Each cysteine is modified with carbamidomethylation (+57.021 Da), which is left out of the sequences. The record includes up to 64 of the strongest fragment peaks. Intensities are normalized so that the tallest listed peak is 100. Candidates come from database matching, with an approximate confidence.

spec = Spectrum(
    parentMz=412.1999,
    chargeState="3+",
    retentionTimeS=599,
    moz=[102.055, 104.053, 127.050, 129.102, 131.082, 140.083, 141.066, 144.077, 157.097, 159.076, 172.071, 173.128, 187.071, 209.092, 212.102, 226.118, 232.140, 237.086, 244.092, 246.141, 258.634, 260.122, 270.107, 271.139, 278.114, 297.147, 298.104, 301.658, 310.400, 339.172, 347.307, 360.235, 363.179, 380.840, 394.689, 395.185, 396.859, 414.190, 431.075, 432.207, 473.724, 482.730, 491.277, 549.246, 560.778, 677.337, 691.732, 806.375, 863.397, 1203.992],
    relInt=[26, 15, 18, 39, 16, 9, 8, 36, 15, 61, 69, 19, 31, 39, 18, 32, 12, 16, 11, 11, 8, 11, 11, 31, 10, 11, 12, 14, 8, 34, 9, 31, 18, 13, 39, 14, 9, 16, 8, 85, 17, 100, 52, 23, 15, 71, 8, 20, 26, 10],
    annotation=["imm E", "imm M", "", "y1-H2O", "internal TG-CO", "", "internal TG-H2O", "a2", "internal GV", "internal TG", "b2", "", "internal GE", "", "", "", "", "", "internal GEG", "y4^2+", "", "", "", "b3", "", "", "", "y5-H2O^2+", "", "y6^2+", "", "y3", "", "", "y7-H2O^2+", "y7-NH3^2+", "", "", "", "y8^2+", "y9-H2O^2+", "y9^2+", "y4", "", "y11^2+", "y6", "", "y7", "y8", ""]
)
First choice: NGVTGEGEMGRK
P(correct): 99%
Modified residues: none
Calculated mass: 1233.5772 Da
Precursor error: +0.6 ppm
Intensity explained: 72%
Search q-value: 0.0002
Neutral mass: 1233.578 Da
Stretches of unproven order: G7-E8, G10-K12

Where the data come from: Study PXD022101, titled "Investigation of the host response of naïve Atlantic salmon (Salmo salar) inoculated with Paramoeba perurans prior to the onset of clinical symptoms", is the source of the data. Sample origin: Salmo salar. Protease: trypsin. Spectra were acquired by HCD fragmentation; the instrument was Q Exactive.